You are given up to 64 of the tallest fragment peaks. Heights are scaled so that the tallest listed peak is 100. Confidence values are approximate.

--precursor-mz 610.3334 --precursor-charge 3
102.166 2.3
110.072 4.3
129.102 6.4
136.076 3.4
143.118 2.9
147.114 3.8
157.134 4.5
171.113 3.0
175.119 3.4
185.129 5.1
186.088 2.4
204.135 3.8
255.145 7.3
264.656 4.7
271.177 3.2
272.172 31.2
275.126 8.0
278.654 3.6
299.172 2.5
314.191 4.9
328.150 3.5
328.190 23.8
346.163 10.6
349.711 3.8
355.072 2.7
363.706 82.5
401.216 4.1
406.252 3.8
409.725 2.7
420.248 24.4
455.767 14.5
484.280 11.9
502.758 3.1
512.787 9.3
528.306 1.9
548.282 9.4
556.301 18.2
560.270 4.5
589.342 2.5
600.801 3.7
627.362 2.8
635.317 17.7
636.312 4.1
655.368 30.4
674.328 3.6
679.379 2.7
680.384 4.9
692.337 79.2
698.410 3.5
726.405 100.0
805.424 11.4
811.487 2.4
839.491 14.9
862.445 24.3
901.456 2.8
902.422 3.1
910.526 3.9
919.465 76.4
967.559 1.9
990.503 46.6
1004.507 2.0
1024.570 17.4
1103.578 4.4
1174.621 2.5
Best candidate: HHAPIVAIAGGLGSFEPR
Probability correct: 99%
Monoisotopic mass: 1827.9744 Da
Mass error: +2.2 ppm
Explained intensity: 90%
Bond coverage: 15 of 17
Source protein: Ferredoxin--NADP reductase (Celly_0879, F0RD24)
Taxon: Cellulophaga lytica
Residues whose order the peaks leave open: P4-I5
Marked peaks:
102.166 2.3 (?)
110.072 4.3 (H immonium)
129.102 6.4 (?)
136.076 3.4 (?)
143.118 2.9 (int. VA-CO)
147.114 3.8 (?)
157.134 4.5 (int. AI-CO)
171.113 3.0 (int. VA)
175.119 3.4 (y1)
185.129 5.1 (int. AI)
186.088 2.4 (int. AGG)
204.135 3.8 (?)
255.145 7.3 (y2-NH3)
264.656 4.7 (?)
271.177 3.2 (?)
272.172 31.2 (y2)
275.126 8.0 (b2)
278.654 3.6 (b5^2)
299.172 2.5 (int. IAGG)
314.191 4.9 (?)
328.150 3.5 (b3-H2O)
328.190 23.8 (b6^2)
346.163 10.6 (b3)
349.711 3.8 (?)
355.072 2.7 (?)
363.706 82.5 (b7^2)
401.216 4.1 (y3)
406.252 3.8 (?)
409.725 2.7 (?)
420.248 24.4 (b8^2)
455.767 14.5 (b9^2)
484.280 11.9 (b10^2)
502.758 3.1 (?)
512.787 9.3 (b11^2)
528.306 1.9 (a5)
548.282 9.4 (y4)
556.301 18.2 (b5)
560.270 4.5 (?)
589.342 2.5 (?)
600.801 3.7 (?)
627.362 2.8 (?)
635.317 17.7 (y5)
636.312 4.1 (?)
655.368 30.4 (b6)
674.328 3.6 (y6-H2O)
679.379 2.7 (?)
680.384 4.9 (?)
692.337 79.2 (y6)
698.410 3.5 (a7)
726.405 100.0 (b7)
805.424 11.4 (y7)
811.487 2.4 (?)
839.491 14.9 (b8)
862.445 24.3 (y8)
901.456 2.8 (y9-H2O)
902.422 3.1 (?)
910.526 3.9 (b9)
919.465 76.4 (y9)
967.559 1.9 (?)
990.503 46.6 (y10)
1004.507 2.0 (?)
1024.570 17.4 (b11)
1103.578 4.4 (y11)
1174.621 2.5 (y12)

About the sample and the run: Species listed for the study: Cellulophaga lytica and Pseudosulfitobacter pseudonitzschiae. enzyme=trypsin. Instrument: Orbitrap Exploris 480 (fragmentation by HCD).